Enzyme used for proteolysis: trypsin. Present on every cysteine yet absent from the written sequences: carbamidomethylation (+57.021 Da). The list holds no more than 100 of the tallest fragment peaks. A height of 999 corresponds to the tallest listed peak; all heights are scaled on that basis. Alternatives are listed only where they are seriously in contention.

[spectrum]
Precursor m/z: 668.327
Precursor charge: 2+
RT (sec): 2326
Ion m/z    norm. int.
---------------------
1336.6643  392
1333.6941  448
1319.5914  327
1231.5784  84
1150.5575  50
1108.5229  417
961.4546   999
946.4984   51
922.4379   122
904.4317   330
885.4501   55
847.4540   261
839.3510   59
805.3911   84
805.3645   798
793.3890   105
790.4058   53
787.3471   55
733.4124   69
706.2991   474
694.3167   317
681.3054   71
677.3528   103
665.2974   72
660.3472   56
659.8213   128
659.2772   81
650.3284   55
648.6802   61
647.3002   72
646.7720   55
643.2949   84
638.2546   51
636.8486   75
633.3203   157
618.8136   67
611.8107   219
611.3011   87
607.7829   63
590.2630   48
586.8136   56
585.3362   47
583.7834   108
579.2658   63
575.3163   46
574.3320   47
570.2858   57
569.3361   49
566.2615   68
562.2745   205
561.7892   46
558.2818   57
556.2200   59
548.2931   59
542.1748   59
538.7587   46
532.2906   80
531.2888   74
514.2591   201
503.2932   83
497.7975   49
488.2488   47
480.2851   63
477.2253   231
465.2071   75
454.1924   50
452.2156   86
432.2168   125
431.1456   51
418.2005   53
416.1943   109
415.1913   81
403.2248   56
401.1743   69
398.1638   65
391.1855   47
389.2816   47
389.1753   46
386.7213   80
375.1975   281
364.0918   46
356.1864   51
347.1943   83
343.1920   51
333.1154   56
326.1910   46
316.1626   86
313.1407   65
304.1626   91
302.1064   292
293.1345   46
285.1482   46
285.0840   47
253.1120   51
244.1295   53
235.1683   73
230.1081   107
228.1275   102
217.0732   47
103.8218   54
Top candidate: NLFGVVNDTNDK (secure)
Modified residues: none
Elemental formula: C57H90N16O21
Monoisotopic mass: 1334.6466 Da
Bond coverage: 7 of 11
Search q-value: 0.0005
Cleavage: one end was not made by the enzyme
Assigned peaks: 477.2253: y4, 706.2991: y6, 805.3645: y7, 904.4317: y8, 961.4546: y9, 1108.5229: y10, 611.3011: y11²⁺, 375.1975: b3, 432.2168: b4, 531.2888: b5, 244.1295: y2-H2O, 787.3471: y7-H2O, 415.1913: b4-NH3, 514.2591: b5-NH3, 503.2932: a5, 659.8213: p-NH3²⁺, 304.1626: int(FGV)